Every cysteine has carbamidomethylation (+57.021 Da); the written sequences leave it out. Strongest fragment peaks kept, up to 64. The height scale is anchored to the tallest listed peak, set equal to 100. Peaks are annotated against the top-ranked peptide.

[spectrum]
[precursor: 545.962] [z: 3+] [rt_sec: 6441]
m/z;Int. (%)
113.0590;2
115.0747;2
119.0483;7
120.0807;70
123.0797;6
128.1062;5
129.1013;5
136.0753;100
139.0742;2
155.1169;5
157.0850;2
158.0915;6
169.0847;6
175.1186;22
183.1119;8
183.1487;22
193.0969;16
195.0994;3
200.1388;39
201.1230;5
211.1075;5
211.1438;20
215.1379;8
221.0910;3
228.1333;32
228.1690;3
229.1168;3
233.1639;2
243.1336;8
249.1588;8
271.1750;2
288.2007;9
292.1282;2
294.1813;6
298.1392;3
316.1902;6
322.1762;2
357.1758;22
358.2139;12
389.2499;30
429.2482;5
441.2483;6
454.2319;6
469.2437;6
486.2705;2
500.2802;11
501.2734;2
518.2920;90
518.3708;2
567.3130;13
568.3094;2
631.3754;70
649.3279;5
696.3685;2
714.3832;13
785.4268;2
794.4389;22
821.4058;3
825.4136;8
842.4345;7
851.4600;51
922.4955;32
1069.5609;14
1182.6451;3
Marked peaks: 120.0807: F immonium, 136.0753: Y immonium, 158.0915: y1-NH3, 175.1186: y1, 183.1487: internal PL-CO, 193.0969: internal GY-CO, 200.1388: a2, 211.1075: b2-NH3, 211.1438: internal PL, 215.1379: internal TL, 221.0910: internal GY, 228.1333: b2, 243.1336: internal LE, 271.1750: y2-NH3, 288.2007: y2, 292.1282: internal AGY, 316.1902: y5++, 357.1758: b3, 358.2139: internal PLF, 389.2499: y3, 429.2482: internal PLFA, 454.2319: b4, 486.2705: internal PLFAG, 500.2802: y4-H2O, 518.2920: y4, 567.3130: b5, 631.3754: y5, 649.3279: internal PLFAGY, 696.3685: b6-H2O, 714.3832: b6, 794.4389: y6, 825.4136: b8-NH3, 842.4345: b8, 851.4600: y7, 922.4955: y8, 1069.5609: y9, 1182.6451: y10
Best hit: NLEPLFAGYIETLR
Probability correct: 0.99
Could also be: none
Modified residues: none
Share of listed intensity explained: 88%
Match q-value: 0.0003
Species: Homo sapiens
Neutral mass: 1634.864 Da

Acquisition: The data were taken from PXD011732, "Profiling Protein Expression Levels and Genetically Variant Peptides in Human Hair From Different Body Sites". The biological material was derived from Homo sapiens. Proteins were proteolysed with trypsin. Precursors were fragmented using HCD; instrument: Q Exactive.